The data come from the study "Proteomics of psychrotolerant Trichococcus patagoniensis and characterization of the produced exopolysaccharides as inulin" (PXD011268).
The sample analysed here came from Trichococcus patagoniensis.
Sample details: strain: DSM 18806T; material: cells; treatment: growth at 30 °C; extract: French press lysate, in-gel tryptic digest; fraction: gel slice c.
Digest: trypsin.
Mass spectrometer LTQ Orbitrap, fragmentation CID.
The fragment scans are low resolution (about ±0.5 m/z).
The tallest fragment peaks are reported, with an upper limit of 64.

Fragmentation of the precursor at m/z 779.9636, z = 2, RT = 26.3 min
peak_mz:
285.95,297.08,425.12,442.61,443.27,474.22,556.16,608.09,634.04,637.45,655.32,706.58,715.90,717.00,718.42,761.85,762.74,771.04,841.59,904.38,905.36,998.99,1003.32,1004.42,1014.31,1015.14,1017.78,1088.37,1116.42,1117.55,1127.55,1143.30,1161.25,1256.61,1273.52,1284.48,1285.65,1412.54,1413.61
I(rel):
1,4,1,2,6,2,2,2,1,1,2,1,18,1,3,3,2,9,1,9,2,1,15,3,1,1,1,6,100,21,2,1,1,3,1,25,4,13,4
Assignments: b9 (1116.42); b11 (1284.48); b9 M+1 (1117.55); b8 (1003.32); b12 (1412.54); parent-H2O^2 (771.04); b7 (904.38); a9 (1088.37); y4 (443.27); b12 M+1 (1413.61); b11 M+1 (1285.65); b5 (718.42); b8 M+1 (1004.42); b7 M+1 (905.36); y5 (556.16)
Sequences that fit:
  VWIYRGEVLPAKK (99%)
Matched intensity: 80%
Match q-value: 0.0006
Organism: Trichococcus patagoniensis